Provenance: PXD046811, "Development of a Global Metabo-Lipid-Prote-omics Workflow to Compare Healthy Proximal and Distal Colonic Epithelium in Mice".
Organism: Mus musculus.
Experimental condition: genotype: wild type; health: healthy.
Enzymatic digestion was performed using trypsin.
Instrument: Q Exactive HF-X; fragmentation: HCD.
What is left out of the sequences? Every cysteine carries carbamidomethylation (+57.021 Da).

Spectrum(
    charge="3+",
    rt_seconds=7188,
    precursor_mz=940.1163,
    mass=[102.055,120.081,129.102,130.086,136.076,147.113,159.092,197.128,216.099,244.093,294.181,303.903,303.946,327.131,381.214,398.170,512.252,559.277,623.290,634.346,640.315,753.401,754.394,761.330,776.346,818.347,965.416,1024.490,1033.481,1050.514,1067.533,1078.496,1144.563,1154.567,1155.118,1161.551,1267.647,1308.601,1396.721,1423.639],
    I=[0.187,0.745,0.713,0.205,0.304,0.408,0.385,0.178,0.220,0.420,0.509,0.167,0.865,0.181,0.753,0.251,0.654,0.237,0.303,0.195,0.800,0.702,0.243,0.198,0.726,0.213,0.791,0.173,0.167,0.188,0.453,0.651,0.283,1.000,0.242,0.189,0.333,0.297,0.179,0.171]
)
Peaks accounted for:
imm(E) 102.055
imm(F) 120.081
y1-H2O+ 129.102
y1-NH3+ 130.086
y1+ 147.113
imm(W) 159.092
internal-SQ 216.099
internal-EN 244.093
y2+ 294.181
y3+ 381.214
y4+ 512.252
b5+ 559.277
y5-NH3+ 623.290
y5+ 640.315
y6+ 753.401
b7+ 761.330
b14++ 776.346
b8+ 818.347
b9+ 965.416
b18++ 1033.481
y8-NH3+ 1050.514
y8+ 1067.533
b10+ 1078.496
y9+ 1154.567
b11-H2O+ 1161.551
y10+ 1267.647
b12+ 1308.601
y11+ 1396.721
ID: KIDSDSDGFLTENELSQWIQMSFK, 0.99
Modified residues: none
Calculated mass: 2817.3167 Da
Mass error: +3.7 ppm
Share of listed intensity explained: 80%
Bonds covered: 16 of 23
Source protein: Reticulocalbin-2 (Rcn2, Q8BP92)
Species: Mus musculus
Precursor neutral mass: 2817.327 Da
Order not shown by the fragments: K1-D5, S6-D7, T11-E12, Q17-W18